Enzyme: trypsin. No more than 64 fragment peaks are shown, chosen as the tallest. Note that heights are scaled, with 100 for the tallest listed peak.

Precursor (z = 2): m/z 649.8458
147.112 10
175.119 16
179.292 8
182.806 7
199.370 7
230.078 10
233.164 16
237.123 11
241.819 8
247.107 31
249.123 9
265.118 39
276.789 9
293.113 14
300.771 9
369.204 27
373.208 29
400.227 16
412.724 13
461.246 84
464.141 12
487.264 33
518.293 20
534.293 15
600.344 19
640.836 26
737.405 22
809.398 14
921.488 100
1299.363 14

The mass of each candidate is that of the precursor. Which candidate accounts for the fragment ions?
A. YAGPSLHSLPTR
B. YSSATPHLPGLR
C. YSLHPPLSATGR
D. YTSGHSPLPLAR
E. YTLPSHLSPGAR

E, which is YTLPSHLSPGAR.

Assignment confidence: 0.99
Annotated peaks: y1 = 175.119; y4 = 400.227; y5 = 487.264; y6 = 600.344; y7 = 737.405; y7(2+) = 369.204; y8(2+) = 412.724; y9 = 921.488; y9(2+) = 461.246; b2 = 265.118; b2-18 = 247.107; a2 = 237.123; precursor-18(2+) = 640.836